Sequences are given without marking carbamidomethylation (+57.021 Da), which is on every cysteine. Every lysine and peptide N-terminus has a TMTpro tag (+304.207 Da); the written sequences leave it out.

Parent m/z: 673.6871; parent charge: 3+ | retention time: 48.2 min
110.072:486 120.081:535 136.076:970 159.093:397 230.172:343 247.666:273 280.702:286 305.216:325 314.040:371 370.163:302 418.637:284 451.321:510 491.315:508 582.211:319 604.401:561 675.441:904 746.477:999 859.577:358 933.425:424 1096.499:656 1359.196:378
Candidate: SVLAALYSSEGSVM(ox)ER
Chance of being right: 0.90
Mods: oxidation on M14 | Formula: C80[13C]7H144N20[15N]2O30S | Monoisotopic mass: 2018.0315 Da | Precursor mass error: +3.9 ppm | Explained intensity: 46% | Cleavages seen: 4 of 15 | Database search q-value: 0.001 | Neutral mass: 2018.039 Da | Order not shown by the fragments: S1-V2, L6-R16
Peaks accounted for: 136.076 is imm(Y), 305.216 is intact tag, 491.315 is b2, 604.401 is b3, 675.441 is b4, 746.477 is b5, 933.425 is y9-CH4SO

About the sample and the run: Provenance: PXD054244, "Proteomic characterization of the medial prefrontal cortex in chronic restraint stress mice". Sample species: Mus musculus. Sample conditions: material: medial prefrontal cortex. Proteins were cut into peptides with trypsin. Source instrument: Orbitrap Fusion Lumos.